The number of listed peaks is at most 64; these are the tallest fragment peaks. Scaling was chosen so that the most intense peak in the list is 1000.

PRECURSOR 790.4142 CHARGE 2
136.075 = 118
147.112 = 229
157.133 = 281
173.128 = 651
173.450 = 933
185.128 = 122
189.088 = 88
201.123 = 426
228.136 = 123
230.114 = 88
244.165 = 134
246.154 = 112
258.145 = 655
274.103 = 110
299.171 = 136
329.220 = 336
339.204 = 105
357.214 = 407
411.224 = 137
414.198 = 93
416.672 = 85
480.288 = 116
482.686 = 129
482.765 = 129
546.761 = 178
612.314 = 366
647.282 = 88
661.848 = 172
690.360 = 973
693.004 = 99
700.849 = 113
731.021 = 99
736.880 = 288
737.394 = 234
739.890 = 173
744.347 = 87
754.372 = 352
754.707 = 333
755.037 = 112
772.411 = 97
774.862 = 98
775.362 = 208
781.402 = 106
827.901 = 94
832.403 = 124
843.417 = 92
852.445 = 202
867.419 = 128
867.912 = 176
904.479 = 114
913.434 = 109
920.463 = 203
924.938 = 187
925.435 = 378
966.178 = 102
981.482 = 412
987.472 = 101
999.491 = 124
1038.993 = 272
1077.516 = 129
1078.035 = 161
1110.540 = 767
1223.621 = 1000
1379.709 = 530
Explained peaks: 147.112 = y1 +K, 480.288 = y4 +YGI, 852.445 = y7 +DKE, 981.482 = y8 +E, 1110.540 = y9 +E, 1223.621 = y10 +I, 612.314 = y10++, 661.848 = y11++ +V, 1379.709 = y12 +G, 690.360 = y12++, 739.890 = y13++ +V, 201.123 = b2 +TV, 258.145 = b3 +G, 357.214 = b4 +V, 843.417 = b8, 546.761 = y9-H2O++, 339.204 = b4-H2O, 173.128 = a2, 329.220 = a4, 781.402 = parent-H2O++, 136.075 = imm(Y)
Matches: {"TVGVIEEDKEYGIK": "secure"}
Monoisotopic mass: 1578.8141 Da | Mass error: -0.2 ppm | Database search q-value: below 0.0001 | Precursor neutral mass: 1578.814 Da | Order not fixed by the main ion series: K9-E10, Y11-I13

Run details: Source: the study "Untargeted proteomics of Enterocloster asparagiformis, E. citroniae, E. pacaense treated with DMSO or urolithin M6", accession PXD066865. Proteins were digested with trypsin. Instrument used: Orbitrap Fusion.